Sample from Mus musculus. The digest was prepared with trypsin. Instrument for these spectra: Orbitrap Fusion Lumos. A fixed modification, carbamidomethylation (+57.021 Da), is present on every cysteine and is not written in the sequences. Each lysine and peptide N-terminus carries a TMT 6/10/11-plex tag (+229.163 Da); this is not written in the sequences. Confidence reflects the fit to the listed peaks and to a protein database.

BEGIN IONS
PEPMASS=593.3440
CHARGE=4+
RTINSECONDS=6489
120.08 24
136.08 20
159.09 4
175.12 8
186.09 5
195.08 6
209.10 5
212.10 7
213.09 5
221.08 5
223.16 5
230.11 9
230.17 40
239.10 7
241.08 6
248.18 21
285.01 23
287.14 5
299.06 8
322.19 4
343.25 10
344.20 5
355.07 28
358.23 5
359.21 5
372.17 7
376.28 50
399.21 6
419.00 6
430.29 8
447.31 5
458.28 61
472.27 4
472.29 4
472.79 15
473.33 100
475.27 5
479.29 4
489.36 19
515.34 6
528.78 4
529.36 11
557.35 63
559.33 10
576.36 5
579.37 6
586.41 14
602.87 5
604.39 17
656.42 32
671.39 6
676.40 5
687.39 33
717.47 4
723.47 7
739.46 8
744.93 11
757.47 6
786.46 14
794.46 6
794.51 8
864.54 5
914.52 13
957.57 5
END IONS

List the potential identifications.
1. LDVVTQEGQTLYAHLPK | 0.99

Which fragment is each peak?
y2 at 473.33, b3 at 557.35, b2 at 458.28, y1 at 376.28, whole tag at 230.17, b4 at 656.42, Imm-Y at 136.08, y3 at 586.41, a3 at 529.36, b1 at 343.25, int. TQ at 230.11, y5 at 794.51, b5-H2O at 739.46, a2 at 430.29, int. YAH at 372.17, int. TQ-H2O at 212.10, y4 at 723.47, b5 at 757.47, int. GQ at 186.09, y6 at 957.57, int. AH at 209.10, int. GQT at 287.14, y6 2+ at 479.29, int. AHL at 322.19